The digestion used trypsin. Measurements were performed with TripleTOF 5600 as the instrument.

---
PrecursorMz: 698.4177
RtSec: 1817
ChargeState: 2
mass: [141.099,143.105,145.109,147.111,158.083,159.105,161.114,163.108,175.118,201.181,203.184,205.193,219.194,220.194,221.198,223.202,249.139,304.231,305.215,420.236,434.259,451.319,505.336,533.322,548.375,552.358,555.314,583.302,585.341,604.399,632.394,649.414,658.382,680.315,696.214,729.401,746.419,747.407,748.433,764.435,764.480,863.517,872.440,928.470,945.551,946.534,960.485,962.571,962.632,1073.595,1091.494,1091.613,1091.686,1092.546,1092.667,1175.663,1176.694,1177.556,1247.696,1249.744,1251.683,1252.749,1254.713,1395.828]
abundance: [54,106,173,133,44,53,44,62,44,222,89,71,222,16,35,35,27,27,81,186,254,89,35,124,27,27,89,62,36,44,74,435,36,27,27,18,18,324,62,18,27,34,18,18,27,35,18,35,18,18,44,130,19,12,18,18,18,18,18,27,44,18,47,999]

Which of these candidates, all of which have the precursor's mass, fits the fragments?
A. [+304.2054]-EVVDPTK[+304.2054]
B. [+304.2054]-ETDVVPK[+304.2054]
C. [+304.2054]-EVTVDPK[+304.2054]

Answer: A, [+304.2054]-EVVDPTK[+304.2054]. The b and y ions that match come to 10 for A, 4 for B and 6 for C.

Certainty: 99%
Ions assigned: 1395.828 (precursor); 649.414 (y3); 747.407 (b4); 434.259 (b1); 533.322 (b2); 451.319 (y1); 632.394 (b3); 604.399 (a3); 505.336 (a2); 962.571 (y6); 863.517 (y5); 552.358 (y2); 945.551 (y6-NH3); 729.401 (b4-H2O); 746.419 (y4-H2O); 764.435 (y4)